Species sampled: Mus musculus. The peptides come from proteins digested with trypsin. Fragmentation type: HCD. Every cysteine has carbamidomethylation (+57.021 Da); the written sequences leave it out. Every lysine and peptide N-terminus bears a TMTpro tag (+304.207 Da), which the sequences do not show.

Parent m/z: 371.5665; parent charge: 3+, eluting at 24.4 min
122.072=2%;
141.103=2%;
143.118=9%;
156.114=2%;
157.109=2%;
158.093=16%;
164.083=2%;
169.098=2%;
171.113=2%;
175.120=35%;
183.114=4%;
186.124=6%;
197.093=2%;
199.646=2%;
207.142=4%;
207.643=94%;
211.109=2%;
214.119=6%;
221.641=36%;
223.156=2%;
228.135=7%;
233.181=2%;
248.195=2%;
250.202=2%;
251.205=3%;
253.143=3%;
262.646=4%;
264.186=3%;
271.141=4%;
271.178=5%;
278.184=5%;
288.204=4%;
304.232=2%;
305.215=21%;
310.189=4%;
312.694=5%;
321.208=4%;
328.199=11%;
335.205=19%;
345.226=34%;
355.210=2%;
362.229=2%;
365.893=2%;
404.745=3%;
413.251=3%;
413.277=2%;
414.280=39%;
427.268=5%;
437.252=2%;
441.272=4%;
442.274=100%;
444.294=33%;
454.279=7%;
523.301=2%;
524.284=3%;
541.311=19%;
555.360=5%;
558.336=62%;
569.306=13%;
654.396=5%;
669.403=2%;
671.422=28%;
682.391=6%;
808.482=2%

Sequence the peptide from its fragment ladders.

At charge 3+, a precursor m/z of 371.5665 gives a neutral mass of 1111.678 Da.

y series, read from the C-terminus, beginning at water plus a proton (19.018):
y1 175.120: +156.102 = R
y2 288.204: +113.084 = L/I
y3 345.226: +57.022 = G
y4 444.294: +99.068 = V
y5 558.336: +114.042 = N
y6 671.422: +113.086 = L/I
From the final y ion to the full peptide (MH+): 441.26 = H with the terminal +304.21

Starting from a proton (1.007), the b series reads from the N-terminus:
b1 442.274: +441.267 = H with the terminal +304.21
b2 555.360: +113.086 = L/I
b3 669.403: +114.043 = N

Answer: the peptide is HLNVGLR, with calculated mass 1111.679 Da. These steps cannot tell L from I.

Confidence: 0.99
Labelled peaks:
175.120,y1 +R
288.204,y2 +L
345.226,y3 +G
444.294,y4 +V
558.336,y5 +N
671.422,y6 +L
442.274,b1 +H
221.641,b1 2+
555.360,b2 +L
278.184,b2 2+
669.403,b3 +N
335.205,b3 2+
413.251,b5 2+ +VG
157.109,y1-H2O
158.093,y1-NH3
271.178,y2-NH3
328.199,y3-NH3
427.268,y4-NH3
541.311,y5-NH3
654.396,y6-NH3
414.280,a1
365.893,prec-NH3 3+
143.118,GL-CO internal
171.113,GL internal
186.124,NV-CO internal
214.119,NV internal
228.135,LN internal
271.141,NVG internal
305.215,cleaved tag